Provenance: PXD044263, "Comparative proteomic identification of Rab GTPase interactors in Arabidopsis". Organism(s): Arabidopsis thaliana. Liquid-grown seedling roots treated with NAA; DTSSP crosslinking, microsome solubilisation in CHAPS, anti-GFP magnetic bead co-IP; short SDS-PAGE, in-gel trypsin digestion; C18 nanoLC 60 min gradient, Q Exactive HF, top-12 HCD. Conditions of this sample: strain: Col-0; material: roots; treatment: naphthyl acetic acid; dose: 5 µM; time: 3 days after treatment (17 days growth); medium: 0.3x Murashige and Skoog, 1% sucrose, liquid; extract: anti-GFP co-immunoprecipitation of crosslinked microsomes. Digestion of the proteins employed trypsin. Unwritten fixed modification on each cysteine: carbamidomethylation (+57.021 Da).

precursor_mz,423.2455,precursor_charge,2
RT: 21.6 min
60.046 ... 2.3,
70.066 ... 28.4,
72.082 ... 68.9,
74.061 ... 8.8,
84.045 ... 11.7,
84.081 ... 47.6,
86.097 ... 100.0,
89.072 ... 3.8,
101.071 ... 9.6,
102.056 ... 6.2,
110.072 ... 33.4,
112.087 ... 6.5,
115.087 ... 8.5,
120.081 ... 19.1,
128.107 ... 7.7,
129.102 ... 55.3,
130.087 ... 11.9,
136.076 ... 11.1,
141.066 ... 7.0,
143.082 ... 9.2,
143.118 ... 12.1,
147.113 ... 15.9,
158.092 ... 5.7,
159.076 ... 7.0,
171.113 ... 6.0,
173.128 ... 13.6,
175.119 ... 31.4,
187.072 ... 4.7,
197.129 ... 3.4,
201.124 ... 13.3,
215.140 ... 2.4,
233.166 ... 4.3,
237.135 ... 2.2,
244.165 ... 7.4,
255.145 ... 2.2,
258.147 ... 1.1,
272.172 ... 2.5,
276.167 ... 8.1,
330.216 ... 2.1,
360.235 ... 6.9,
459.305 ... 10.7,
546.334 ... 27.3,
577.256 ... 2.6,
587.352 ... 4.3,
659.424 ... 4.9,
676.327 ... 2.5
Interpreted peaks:
  175.119 y1
  360.235 y3
  459.305 y4
  546.334 y5
  659.424 y6
  330.216 y6^2
  187.072 b2
  158.092 y1-17
  159.076 a2
  173.128 int. LS-28
  201.124 int. LS
  60.046 imm(S)
  72.082 imm(V)
  84.081 imm(K-17)
  86.097 imm(L/I)
  112.087 imm(R-17)
Sequence: ADLSVGKR, almost certain
Mods: none
Molecular formula: C35H64N12O12
Theoretical neutral mass: 844.4767 Da
Intensity explained: 53%
Cleavages seen: 5 of 7
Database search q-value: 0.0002